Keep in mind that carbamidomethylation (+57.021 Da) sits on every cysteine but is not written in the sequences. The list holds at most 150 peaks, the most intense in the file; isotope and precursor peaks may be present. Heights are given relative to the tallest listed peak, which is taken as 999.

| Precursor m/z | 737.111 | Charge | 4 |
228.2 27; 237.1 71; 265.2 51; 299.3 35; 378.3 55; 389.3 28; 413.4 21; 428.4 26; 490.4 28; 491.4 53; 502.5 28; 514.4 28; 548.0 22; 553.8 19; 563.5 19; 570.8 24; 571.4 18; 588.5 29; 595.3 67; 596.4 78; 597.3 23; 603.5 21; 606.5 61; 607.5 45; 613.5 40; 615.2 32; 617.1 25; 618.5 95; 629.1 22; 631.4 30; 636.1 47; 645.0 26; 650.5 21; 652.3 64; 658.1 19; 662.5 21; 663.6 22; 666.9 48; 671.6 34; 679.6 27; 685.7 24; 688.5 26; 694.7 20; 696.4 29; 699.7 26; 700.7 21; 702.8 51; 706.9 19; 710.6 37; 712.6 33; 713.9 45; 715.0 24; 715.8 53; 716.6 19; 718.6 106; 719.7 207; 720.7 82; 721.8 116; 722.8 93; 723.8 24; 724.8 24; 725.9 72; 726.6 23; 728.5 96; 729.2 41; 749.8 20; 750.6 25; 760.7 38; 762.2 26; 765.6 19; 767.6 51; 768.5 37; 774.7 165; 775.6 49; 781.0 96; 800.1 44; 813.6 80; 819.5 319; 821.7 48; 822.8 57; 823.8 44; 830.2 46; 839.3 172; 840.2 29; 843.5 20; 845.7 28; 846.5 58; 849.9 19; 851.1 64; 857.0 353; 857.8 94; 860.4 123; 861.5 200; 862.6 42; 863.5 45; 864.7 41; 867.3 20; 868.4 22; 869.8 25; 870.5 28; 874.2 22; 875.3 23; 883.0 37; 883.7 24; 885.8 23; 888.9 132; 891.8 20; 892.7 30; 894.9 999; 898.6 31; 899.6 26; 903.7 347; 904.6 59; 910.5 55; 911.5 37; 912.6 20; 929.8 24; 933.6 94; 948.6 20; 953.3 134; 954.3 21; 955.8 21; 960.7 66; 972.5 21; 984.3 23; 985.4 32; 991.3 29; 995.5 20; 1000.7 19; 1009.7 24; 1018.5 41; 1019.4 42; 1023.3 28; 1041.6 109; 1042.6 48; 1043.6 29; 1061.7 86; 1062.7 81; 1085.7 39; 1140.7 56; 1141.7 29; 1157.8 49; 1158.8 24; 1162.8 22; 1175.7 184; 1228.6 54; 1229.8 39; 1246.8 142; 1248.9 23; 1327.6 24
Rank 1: TYLLDGSCMVEESGTLESQLEATKRK
Estimated confidence: 0.99
Theoretical neutral mass: 2944.4158 Da | Matched intensity: 23% | Bonds covered: 10 of 25 | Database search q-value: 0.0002 | Protein match: Spectrin alpha chain, non-erythrocytic 1 (Sptan1, P16546) | Organism: Mus musculus | Precursor neutral mass: 2944.415 Da | Order taken from the database: T1-Y2, G6-C8, S13-E21, A22-K26
Ions assigned: 603.5 y5; 774.7 y14(2+); 839.3 y15(2+); 903.7 y16(2+); 953.3 y17(2+); 781.0 y21(3+); 819.5 y22(3+); 857.0 y23(3+); 265.2 b2; 378.3 b3; 491.4 b4; 910.5 b8; 1041.6 b9; 1140.7 b10; 911.5 b8 M+1; 1141.7 b10 M+1

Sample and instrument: The sample originates from Mus musculus. Retinas lysed in 8 M urea/ammonium bicarbonate, reduced, alkylated, trypsin digested, C18 desalted; nanoLC (BioZen Peptide XB-C18) with positive ESI on LTQ Orbitrap Velos Pro, data-dependent CID MS/MS, label-free quantification. Peptides were generated by digestion with trypsin. Data acquired on LTQ Orbitrap Velos. Fragment masses are of low resolution, good to about 0.5 m/z.